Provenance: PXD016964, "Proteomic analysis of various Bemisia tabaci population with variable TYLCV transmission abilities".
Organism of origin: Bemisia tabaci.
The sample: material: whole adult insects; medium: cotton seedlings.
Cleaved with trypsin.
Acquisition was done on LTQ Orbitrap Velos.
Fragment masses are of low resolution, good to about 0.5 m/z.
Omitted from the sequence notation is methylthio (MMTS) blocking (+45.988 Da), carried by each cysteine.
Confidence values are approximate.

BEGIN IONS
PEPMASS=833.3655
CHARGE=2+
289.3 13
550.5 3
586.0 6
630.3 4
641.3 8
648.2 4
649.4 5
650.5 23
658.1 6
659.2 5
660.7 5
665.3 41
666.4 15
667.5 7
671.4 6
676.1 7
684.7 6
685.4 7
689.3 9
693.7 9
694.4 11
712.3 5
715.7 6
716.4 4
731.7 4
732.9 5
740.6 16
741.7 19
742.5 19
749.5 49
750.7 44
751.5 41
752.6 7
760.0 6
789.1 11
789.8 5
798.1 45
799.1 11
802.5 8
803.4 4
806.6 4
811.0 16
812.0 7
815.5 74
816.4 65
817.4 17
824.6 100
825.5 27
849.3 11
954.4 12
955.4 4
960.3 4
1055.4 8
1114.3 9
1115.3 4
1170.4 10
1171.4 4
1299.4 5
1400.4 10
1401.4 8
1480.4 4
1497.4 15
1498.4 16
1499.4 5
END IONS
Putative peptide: APPGTQHQHTDESNF (prob. 99%)
Formula: C70H100N22O26 | Theoretical neutral mass: 1664.7179 Da | Error: -0.9 ppm | Matched intensity: 41% | Backbone bonds with an ion: 11 of 14 | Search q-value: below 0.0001 | Protein match: Zasp-like motif domain-containing protein (BEMITA_LOCUS5873, A0A9P0CEX5) | Residues: 285-299 | Precursor neutral mass: 1664.716 Da | Stretches of unproven order: G4-Q6, N14-F15
Ions assigned:
641.3	b_12-H2O²⁺
650.5	b_12²⁺
671.4	b_7-H2O
689.3	b_7
693.7	b_13²⁺
712.3	y_6
749.5	y_13²⁺
798.1	y_14²⁺
817.4	b_8
824.6	parent-H2O²⁺
849.3	y_7
954.4	b_9
955.4	b_9 M+1
960.3	y_8-NH3
1055.4	b_10
1114.3	y_9
1115.3	y_9 M+1
1170.4	b_11
1171.4	b_11 M+1
1299.4	b_12
1400.4	y_12
1401.4	y_12 M+1
1497.4	y_13
1498.4	y_13 M+1